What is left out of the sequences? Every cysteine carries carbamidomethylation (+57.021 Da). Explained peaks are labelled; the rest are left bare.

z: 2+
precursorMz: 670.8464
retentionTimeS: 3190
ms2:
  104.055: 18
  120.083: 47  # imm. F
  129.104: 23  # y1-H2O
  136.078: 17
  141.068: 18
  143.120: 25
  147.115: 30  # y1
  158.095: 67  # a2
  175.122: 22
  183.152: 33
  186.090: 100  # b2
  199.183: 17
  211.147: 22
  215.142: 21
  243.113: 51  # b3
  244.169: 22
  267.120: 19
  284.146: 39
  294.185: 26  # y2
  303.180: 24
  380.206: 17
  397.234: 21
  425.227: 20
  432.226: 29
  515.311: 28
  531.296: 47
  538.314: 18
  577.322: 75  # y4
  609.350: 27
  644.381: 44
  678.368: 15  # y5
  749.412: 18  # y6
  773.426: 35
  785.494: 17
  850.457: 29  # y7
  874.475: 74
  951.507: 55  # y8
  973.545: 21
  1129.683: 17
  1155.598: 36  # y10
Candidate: NAGFTTATPWFK (prob. 99%)
Modifications: none
Elemental formula: C64H89N15O17
Calculated mass: 1339.6561 Da
Mass error: +16.5 ppm
Cleavages seen: 9 of 11
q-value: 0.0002

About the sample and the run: Digestion of the proteins employed trypsin. Setup: Q Exactive HF-X, HCD.